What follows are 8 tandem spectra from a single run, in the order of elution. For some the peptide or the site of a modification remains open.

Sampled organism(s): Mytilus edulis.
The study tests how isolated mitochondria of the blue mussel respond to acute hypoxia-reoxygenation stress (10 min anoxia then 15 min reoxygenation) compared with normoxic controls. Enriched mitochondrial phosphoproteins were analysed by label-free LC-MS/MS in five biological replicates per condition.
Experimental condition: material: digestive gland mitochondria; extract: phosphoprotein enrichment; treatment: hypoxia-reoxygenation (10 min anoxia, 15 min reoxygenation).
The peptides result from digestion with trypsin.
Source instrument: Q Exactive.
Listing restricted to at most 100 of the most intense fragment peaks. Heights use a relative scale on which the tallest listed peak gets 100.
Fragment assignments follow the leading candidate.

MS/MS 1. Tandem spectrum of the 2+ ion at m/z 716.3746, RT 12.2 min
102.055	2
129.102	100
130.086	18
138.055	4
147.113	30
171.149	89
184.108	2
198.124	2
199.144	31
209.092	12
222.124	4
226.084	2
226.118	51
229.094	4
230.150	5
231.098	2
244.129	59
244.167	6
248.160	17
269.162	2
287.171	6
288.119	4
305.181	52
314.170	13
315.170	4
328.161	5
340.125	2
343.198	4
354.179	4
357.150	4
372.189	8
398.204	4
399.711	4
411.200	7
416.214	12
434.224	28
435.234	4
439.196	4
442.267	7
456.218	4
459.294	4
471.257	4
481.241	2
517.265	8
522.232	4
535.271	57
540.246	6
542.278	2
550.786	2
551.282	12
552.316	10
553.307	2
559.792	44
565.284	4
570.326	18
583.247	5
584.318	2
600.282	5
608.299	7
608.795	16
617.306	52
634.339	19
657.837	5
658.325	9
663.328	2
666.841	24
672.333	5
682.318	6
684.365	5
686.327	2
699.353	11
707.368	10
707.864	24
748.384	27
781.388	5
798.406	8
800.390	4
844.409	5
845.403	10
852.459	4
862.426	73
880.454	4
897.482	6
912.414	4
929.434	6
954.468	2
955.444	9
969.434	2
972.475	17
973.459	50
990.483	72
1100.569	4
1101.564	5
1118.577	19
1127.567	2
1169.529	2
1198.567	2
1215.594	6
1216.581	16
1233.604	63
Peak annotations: 102.06 is imm(E), 129.10 is y1-H2O, 130.09 is y1-NH3, 147.11 is y1, 171.15 is a2, 199.14 is b2, 229.09 is int. NN, 230.15 is y2-H2O, 231.10 is int. TE, 244.13 is int. DK, 248.16 is y2, 287.17 is y3-H2O, 288.12 is int. TEG, 305.18 is y3, 314.17 is b3, 328.16 is int. NNV, 343.20 is int. VDK, 357.15 is int. QNN, 372.19 is int. DKQ, 399.71 is b7^2, 416.21 is y4-H2O, 434.22 is y4, 442.27 is b4, 456.22 is int. QNNV, 471.26 is int. VDKQ, 517.27 is y5-H2O, 535.27 is y5, 550.79 is y10-H2O^2, 551.28 is y10-NH3^2, 552.32 is b5-H2O, 559.79 is y10^2, 570.33 is b5, 608.30 is y11-H2O^2, 608.80 is y11-NH3^2, 617.31 is y11^2, 634.34 is y6, 657.84 is y12-H2O^2, 658.33 is y12-NH3^2, 666.84 is y12^2, 684.37 is b6, 707.37 is p-H2O^2, 707.86 is p-NH3^2, 748.38 is y7, 781.39 is b7-NH3, 798.41 is b7, 844.41 is y8-H2O, 845.40 is y8-NH3, 862.43 is y8, 880.45 is b8-NH3, 897.48 is b8, 972.48 is y9-H2O, 973.46 is y9-NH3, 990.48 is y9, 1100.57 is y10-H2O, 1118.58 is y10, 1127.57 is b10, 1215.59 is y11-H2O, 1216.58 is y11-NH3, 1233.60 is y11
Plausible peptides:
1. VVDKQNNVTEGTK [0.75]

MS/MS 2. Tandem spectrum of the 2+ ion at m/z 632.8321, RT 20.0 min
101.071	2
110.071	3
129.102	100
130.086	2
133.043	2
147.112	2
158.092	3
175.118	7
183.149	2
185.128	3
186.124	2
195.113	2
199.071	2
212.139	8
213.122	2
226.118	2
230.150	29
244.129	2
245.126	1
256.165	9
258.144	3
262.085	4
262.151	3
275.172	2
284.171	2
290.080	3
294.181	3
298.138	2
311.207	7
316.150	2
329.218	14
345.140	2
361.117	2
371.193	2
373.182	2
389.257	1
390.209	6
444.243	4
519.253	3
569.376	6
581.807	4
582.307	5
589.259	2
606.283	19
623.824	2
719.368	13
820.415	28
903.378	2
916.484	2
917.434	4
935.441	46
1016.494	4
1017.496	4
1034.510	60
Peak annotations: 101.07 is imm(Q), 158.09 is y1-NH3, 175.12 is y1, 212.14 is b2-H2O, 213.12 is b2-NH3, 230.15 is b2, 245.13 is y2-NH3, 262.15 is y2, 298.14 is int. VDT-H2O, 311.21 is b3-H2O, 316.15 is int. VDT, 329.22 is b3, 345.14 is int. SEQ, 373.18 is y3-NH3, 390.21 is y3, 444.24 is b4, 519.25 is y4, 581.81 is y10^2, 582.31 is y10^2 13C, 589.26 is y5-NH3, 606.28 is y5, 719.37 is y6, 820.42 is y7, 917.43 is y8-H2O, 935.44 is y8, 1016.49 is y9-H2O, 1017.50 is y9-H2O 13C, 1034.51 is y9
Plausible peptides:
1. TKVDTISEQSR as its M+1 isotope [0.99]
Intensity explained: 63%; Protein: Uncharacterized protein (MEDL_56287, A0A8S3UL63)

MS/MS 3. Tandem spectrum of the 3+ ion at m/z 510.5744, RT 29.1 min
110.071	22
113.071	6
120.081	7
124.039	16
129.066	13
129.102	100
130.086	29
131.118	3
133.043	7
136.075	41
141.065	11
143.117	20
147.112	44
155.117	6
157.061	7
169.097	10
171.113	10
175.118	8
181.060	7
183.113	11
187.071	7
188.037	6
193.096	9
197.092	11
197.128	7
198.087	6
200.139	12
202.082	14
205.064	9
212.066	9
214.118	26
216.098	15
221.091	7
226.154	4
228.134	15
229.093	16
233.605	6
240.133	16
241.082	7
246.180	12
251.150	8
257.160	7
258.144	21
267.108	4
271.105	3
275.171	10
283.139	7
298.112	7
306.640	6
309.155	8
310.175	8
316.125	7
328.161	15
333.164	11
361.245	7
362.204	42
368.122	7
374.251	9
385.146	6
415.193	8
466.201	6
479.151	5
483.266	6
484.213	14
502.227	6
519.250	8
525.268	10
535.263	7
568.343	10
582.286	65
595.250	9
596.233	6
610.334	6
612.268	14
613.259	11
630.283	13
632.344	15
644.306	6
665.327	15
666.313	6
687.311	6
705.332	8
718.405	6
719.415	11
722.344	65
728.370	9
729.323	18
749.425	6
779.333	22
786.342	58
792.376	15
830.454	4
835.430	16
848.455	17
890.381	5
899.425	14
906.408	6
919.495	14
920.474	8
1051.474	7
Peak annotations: 129.10 is y1-H2O, 130.09 is y1-NH3, 136.08 is imm(Y), 147.11 is y1, 197.09 is b2-NH3, 214.12 is b2, 257.16 is y2-H2O, 258.14 is y2-NH3, 275.17 is y2, 298.11 is int. NNS-H2O, 316.13 is int. NNS, 328.16 is b3, 362.20 is y3, 415.19 is b4, 484.21 is b5-H2O, 502.23 is b5, 525.27 is y4, 582.29 is y5, 612.27 is b6-H2O, 613.26 is b6-NH3, 630.28 is b6, 665.33 is y6-CH4SO, 722.34 is y7-CH4SO, 729.32 is y6, 786.34 is y7, 835.43 is y8-CH4SO, 899.43 is y8
Plausible peptides:
1. VNNSSQIGM(+15.99)GYSQK as its M+1 isotope [0.99]
Intensity explained: 51%; Protein: VDAC2 (MEDL_32492, A0A8S3SPQ5)

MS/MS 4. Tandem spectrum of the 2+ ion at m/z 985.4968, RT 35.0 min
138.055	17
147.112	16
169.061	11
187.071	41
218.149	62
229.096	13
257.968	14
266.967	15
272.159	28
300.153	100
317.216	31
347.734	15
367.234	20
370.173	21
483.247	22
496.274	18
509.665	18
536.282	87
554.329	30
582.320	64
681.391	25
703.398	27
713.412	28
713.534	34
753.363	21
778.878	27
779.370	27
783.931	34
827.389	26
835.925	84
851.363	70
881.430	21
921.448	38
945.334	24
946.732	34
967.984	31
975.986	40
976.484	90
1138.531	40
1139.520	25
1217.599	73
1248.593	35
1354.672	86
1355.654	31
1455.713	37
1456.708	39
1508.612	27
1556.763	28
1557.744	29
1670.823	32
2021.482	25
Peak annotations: 147.11 is y1, 169.06 is b2-H2O, 187.07 is b2, 218.15 is y2, 272.16 is a3, 300.15 is b3, 317.22 is y3, 496.27 is b5-H2O, 703.40 is y6, 753.36 is b13-H2O^2, 778.88 is y13^2, 881.43 is b8, 975.99 is p-H2O^2, 976.48 is p-NH3^2, 1138.53 is b10, 1217.60 is y10, 1248.59 is b11-H2O, 1354.67 is y11, 1455.71 is y12, 1456.71 is y12 13C, 1556.76 is y13
Plausible peptides:
1. EGIITTHEQEQKEEVAK as its M+1 isotope [0.98]
Intensity explained: 48%; Protein: TRAP1 (MEDL_12079, A0A8S3QNR0)

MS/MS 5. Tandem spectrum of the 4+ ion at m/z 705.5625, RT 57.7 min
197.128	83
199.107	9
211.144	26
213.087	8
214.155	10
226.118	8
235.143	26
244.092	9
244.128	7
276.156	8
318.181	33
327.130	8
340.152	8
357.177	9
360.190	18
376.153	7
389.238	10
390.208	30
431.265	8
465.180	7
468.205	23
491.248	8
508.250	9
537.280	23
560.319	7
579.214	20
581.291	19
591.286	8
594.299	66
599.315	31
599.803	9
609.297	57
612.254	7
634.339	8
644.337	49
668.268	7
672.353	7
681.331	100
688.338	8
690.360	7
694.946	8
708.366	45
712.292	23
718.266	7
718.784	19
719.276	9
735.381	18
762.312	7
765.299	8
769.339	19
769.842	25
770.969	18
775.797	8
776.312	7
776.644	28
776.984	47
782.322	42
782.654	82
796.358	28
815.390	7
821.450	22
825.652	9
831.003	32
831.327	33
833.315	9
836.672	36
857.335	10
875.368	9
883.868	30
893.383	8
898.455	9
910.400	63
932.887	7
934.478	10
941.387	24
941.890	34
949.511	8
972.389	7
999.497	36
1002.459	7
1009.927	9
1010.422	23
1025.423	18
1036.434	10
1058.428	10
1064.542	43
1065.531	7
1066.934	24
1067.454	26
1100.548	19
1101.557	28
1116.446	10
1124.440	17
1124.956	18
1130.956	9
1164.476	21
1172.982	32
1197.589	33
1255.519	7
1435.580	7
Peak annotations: 211.14 is b2, 327.13 is int. PDN, 360.19 is int. PVY, 376.15 is int. YPD, 390.21 is y3, 537.28 is y4, 579.21 is int. PDNHD, 594.30 is y5, 681.33 is y6, 769.34 is y13^2, 769.84 is y13^2 13C, 782.32 is y20^3, 782.65 is y20^3 13C, 796.36 is y7, 836.67 is y21^3, 875.37 is y15-NH3^2, 883.87 is y15^2, 893.38 is y8-NH3, 910.40 is y8, 941.39 is y16^2, 941.89 is y16^2 13C, 1009.93 is y17^2, 1010.42 is y17^2 13C, 1025.42 is y9, 1058.43 is y18-NH3^2, 1066.93 is y18^2, 1124.44 is y19^2, 1164.48 is y20-NH3^2, 1172.98 is y20^2
Plausible peptides:
1. LPVYPDNHDNDRQNNDNDSGFSQR as its M+2 isotope [0.99]
Intensity explained: 42%; Protein: OCIA domain-containing protein (MEDL_19225, A0A8S3R6L1)

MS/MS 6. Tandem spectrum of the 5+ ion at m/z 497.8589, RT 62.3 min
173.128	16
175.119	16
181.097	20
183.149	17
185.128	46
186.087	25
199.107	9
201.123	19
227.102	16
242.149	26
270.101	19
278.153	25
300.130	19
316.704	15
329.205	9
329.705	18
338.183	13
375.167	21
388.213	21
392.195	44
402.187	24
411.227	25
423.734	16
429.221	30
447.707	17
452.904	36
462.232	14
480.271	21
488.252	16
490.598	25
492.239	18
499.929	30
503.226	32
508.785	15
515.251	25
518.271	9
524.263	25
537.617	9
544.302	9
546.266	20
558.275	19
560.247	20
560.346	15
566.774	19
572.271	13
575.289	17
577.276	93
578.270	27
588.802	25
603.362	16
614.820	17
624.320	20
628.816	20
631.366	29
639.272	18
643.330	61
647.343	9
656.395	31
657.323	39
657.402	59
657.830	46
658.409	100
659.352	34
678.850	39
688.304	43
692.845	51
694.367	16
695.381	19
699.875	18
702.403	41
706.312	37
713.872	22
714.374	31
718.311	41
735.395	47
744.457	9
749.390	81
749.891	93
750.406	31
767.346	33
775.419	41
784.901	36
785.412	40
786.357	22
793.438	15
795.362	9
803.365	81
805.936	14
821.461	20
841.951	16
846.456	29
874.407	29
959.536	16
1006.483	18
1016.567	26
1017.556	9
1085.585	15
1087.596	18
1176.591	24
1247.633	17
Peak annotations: 185.13 is b2, 242.15 is b3, 278.15 is y2, 300.13 is int. GQN, 375.17 is y3-NH3, 392.20 is y3, 402.19 is y7^2, 480.27 is b9^2, 499.93 is b13^3, 503.23 is y4-NH3, 537.62 is b14^3, 560.25 is y5-NH3, 577.28 is y5, 688.30 is y6-H2O, 706.31 is y6, 749.39 is b13^2, 749.89 is b13^2 13C, 803.37 is y7, 805.94 is b14^2, 874.41 is y8, 959.54 is b9
Plausible peptides:
1. LAGIVRPHDLQC(+57.02)HLAPEGQNMK as its M+1 isotope [0.90]
Intensity explained: 29%; Protein: Integrin beta (MEDL_52080, A0A8S3UF43)

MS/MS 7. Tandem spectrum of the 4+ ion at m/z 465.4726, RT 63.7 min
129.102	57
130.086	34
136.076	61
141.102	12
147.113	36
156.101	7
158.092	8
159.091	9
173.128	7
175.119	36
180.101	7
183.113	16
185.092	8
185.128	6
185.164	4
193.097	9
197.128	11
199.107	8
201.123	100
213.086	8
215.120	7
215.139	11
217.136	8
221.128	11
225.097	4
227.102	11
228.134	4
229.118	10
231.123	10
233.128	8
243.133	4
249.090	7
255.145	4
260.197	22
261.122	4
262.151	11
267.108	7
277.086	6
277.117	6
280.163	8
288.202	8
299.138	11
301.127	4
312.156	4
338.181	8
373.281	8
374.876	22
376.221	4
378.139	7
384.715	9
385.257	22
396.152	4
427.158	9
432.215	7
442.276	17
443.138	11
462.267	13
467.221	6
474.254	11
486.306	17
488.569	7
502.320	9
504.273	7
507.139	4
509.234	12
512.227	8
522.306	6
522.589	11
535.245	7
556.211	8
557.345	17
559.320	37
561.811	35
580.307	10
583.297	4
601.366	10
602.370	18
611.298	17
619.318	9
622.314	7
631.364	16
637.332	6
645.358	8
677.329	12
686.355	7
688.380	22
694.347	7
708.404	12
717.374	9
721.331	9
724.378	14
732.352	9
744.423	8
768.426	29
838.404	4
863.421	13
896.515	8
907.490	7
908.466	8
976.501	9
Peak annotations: 129.10 is y1-H2O, 130.09 is y1-NH3, 147.11 is y1, 201.12 is a2, 229.12 is b2, 260.20 is y2, 312.16 is b3-CH4SO, 373.28 is y3, 374.88 is y9^3, 378.14 is int. HEE-H2O, 384.72 is y6^2, 396.15 is int. HEE, 502.32 is y4, 504.27 is y8-H2O^2, 507.14 is int. M(+15.99)EDD, 509.23 is int. HEEL, 561.81 is y9^2, 619.32 is y10^2, 631.36 is y5, 732.35 is y12-H2O^2, 768.43 is y6, 896.52 is y7
Plausible peptides:
1. DLM(+15.99)EDDPEKHEELLK as its M+2 isotope [0.99]
Intensity explained: 35%; Protein: 5-demethoxyubiquinone hydroxylase, mitochondrial (MEDL_43055, A0A8S3T9P7)

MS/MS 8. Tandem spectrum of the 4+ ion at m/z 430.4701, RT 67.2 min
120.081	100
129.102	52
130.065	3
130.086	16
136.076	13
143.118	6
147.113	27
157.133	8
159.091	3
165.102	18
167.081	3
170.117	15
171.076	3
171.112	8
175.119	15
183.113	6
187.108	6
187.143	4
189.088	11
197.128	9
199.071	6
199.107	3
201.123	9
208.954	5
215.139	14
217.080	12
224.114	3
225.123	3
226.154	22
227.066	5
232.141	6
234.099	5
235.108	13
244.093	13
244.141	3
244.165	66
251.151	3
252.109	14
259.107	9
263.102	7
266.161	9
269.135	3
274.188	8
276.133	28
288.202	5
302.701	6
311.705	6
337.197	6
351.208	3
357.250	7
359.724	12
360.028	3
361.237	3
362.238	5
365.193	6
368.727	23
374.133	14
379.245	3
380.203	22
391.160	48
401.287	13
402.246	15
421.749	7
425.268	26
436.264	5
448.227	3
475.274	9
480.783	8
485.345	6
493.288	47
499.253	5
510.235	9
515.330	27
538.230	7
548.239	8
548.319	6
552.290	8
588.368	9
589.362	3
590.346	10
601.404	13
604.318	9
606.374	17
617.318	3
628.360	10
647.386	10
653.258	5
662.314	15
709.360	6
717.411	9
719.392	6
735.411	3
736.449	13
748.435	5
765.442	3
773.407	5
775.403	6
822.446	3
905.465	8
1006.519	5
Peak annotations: 120.08 is imm(F), 129.10 is y1-H2O, 130.09 is y1-NH3, 147.11 is y1, 226.15 is y2-H2O, 244.17 is y2, 252.11 is int. GGH, 259.11 is b2-NH3, 276.13 is b2, 311.71 is y5^2, 357.25 is y3, 365.19 is int. LGGH, 368.73 is y7^2, 374.13 is b3-NH3, 379.25 is int. HKI, 380.20 is int. GGHK, 391.16 is b3, 425.27 is y8^2, 436.26 is int. GHKI, 480.78 is y9-H2O^2, 485.35 is y4, 510.24 is a4, 538.23 is b4, 653.26 is b5, 736.45 is y7
Plausible peptides:
1. FQDFDSELGGHKIPK as its M+1 isotope [0.99]
Intensity explained: 47%; Protein: CYP20A (MEDL_27626, A0A8S3RXN7)